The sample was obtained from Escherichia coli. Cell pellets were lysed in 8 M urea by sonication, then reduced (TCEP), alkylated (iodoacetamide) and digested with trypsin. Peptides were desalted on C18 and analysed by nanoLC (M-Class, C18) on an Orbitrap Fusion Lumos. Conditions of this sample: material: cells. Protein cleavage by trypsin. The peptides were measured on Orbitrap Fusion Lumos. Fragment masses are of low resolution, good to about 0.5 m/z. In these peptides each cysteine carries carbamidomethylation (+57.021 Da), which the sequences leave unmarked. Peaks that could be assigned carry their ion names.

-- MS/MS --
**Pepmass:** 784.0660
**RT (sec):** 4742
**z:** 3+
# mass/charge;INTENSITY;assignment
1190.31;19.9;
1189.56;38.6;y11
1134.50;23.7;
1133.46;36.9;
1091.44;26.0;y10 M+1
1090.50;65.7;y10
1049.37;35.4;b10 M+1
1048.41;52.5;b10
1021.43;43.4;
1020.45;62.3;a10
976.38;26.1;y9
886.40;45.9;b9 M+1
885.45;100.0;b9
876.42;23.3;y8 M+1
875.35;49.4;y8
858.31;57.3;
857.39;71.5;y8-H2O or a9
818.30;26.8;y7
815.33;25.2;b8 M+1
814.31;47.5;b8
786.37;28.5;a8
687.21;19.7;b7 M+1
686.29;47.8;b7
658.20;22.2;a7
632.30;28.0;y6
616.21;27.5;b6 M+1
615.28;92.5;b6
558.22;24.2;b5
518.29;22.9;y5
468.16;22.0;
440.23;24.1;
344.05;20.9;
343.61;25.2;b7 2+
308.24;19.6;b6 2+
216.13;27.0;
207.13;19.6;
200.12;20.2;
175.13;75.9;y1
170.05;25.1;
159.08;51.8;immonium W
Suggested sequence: RMQAAGAQAYLVNTGWNGTGKR
Assignment confidence: confident
Other candidates: none in contention
Molecular formula: C100H160N34O30S
Intensity explained: 78%
Backbone bonds with an ion: 14 of 21
Protein's organism: Escherichia coli
Residues whose order the peaks leave open: R1-A5, G18-K21